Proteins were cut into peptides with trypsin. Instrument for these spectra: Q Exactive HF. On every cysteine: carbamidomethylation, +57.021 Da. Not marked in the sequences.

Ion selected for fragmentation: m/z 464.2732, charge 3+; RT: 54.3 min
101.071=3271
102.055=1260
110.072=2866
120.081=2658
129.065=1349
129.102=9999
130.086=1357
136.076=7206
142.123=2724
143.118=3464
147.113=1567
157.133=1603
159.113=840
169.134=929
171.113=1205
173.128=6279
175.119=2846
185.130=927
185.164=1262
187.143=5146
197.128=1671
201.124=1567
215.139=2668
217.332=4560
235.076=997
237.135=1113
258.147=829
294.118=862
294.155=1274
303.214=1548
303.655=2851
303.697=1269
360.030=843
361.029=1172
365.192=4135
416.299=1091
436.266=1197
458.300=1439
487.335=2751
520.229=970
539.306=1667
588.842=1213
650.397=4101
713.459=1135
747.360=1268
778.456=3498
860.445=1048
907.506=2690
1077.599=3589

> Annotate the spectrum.
101.07 is imm(Q), 102.06 is imm(E), 129.10 is y(1)-H2O, 130.09 is y(1)-NH3, 136.08 is imm(Y), 147.11 is y(1), 187.14 is a(2), 197.13 is b(2)-H2O, 215.14 is b(2), 258.15 is TVG internal, 303.21 is y(2), 416.30 is y(3), 487.34 is y(4), 539.31 is y(9)^2+, 588.84 is y(10)^2+, 650.40 is y(5), 778.46 is y(6), 907.51 is y(7), 1077.60 is y(9)

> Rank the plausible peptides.
ITVGLEQYALRK (prob. 99%)

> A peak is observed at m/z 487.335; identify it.
At m/z 487.335 the ion is y(4), which denotes the last 4 residues (ALRK), charge 1+.

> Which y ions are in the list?
y1, y2, y3, y4, y5, y6, y7, y9 and y10.